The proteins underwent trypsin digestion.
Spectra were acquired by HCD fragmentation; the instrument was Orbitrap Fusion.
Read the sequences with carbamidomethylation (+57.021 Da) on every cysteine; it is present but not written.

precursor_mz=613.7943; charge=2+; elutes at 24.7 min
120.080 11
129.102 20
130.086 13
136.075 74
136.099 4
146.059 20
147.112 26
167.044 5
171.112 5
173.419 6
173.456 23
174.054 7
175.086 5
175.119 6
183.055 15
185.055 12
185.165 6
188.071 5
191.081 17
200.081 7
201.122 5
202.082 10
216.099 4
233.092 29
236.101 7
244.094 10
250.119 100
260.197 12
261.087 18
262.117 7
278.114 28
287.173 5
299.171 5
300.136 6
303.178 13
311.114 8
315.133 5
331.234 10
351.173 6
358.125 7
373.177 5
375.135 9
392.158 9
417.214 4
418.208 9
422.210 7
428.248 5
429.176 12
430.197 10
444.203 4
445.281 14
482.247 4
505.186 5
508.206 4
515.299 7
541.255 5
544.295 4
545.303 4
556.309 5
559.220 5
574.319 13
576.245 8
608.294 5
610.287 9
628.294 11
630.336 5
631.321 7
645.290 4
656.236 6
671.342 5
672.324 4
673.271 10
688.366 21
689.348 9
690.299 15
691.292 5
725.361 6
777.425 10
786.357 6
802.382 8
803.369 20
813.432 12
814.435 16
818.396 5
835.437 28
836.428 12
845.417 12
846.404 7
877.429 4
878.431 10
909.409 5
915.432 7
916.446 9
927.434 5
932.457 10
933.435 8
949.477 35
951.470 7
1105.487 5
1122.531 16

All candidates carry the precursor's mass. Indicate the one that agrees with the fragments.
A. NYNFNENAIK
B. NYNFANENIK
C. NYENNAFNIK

A, peptide NYNFNENAIK. Ion types: b and y; matched: 10 for A, 7 for B and 4 for C.

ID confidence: firm, 99%
Interpreted peaks: 120.080 [immonium F], 129.102 [y1-H2O], 130.086 [y1-NH3], 136.075 [immonium Y], 147.112 [y1], 216.099 [NE-CO internal], 244.094 [NE internal], 250.119 [a2], 260.197 [y2], 261.087 [b2-NH3], 262.117 [NF internal], 278.114 [b2], 299.171 [NAI internal], 315.133 [ENA internal], 331.234 [y3], 375.135 [b3-NH3], 392.158 [b3], 428.248 [y4-NH3], 429.176 [NENA internal], 445.281 [y4], 556.309 [y5-H2O], 574.319 [y5], 671.342 [y6-NH3], 688.366 [y6], 818.396 [y7-NH3], 835.437 [y7], 932.457 [y8-NH3], 949.477 [y8]